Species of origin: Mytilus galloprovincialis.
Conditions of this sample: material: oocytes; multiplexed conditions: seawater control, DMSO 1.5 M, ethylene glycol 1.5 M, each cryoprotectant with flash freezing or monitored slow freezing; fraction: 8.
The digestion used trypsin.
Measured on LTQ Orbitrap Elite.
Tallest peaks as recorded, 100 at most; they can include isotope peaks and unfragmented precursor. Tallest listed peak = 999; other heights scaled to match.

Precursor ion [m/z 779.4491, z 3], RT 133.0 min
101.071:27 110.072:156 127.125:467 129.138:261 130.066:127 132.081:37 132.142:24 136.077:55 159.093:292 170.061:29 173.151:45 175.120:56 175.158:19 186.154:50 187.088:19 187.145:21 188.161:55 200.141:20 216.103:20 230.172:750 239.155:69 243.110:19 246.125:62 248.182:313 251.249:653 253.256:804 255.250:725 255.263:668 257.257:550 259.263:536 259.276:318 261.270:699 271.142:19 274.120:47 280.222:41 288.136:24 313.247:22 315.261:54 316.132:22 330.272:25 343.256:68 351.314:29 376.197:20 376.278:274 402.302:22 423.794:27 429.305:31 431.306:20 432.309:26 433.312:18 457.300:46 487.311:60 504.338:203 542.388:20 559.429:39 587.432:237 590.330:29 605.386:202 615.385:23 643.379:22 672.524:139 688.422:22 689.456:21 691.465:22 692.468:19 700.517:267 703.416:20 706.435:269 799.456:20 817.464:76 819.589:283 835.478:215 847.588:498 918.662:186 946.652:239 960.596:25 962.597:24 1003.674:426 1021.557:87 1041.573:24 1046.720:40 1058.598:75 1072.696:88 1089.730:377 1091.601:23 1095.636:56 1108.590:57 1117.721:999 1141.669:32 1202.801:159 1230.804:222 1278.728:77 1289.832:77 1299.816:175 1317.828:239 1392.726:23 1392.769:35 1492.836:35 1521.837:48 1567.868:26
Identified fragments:
101.07  imm(Q)
127.13  reporter ion
129.14  reporter ion
136.08  imm(Y)
159.09  imm(W)
175.12  y1
230.17  whole tag
315.26  a1
343.26  b1
376.20  y3
429.31  a2
457.30  b2
590.33  y5
615.39  a3
643.38  b3
703.42  y6
817.46  b9^2+
1041.57  y9-NH3
1058.60  y9
1278.73  b6
1392.77  b7
Best match: (tmt)-INWYK(tmt)DNQLITISNR, 90%
Calculated mass: 2335.3054 Da | Precursor mass error: +8.6 ppm | Cleavages seen: 9 of 14 | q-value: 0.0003 | Source protein: Obscurin-RhoGEF (MGAL_10B050380, A0A8B6D3Z8) | Protein positions: 2173-2187 | Measured neutral mass: 2335.325 Da